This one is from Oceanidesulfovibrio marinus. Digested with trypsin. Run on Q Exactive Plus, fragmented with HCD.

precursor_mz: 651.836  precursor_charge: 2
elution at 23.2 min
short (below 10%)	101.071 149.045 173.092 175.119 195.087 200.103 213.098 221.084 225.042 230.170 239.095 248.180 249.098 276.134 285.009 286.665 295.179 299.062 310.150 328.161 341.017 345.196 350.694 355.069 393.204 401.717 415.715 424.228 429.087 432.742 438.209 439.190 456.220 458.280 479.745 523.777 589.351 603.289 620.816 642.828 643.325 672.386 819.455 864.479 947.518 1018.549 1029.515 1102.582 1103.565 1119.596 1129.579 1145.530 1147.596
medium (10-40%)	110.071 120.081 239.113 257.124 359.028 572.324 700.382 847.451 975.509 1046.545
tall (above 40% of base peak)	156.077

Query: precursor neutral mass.
The expression (m/z − 1.00728) × 2 evaluates to 1301.657 Da.

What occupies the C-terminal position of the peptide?
H = histidine.

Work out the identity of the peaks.
156.077  y1 +H
257.124  y2 +T
328.161  y3 +A
456.220  y4 +Q
603.289  y5 +F
479.745  y8 2+ +LNQ
345.196  b1 +(tmt)-D
458.280  b2 +L
572.324  b3 +N
700.382  b4 +Q
847.451  b5 +F
975.509  b6 +Q
1046.545  b7 +A
1147.596  b8 +T
239.113  y2-H2O
310.150  y3-H2O
438.209  y4-H2O
439.190  y4-NH3
1029.515  b7-NH3
1129.579  b8-H2O
672.386  a4
819.455  a5
947.518  a6
1018.549  a7
1119.596  a8
642.828  prec-H2O 2+
643.325  prec-NH3 2+
173.092  int. AT
200.103  int. QA
276.134  int. QF
101.071  Q immonium
110.071  H immonium
120.081  F immonium
230.170  tag ion

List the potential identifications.
(tmt)-DLNQFQATH
Reliability: firm, 99%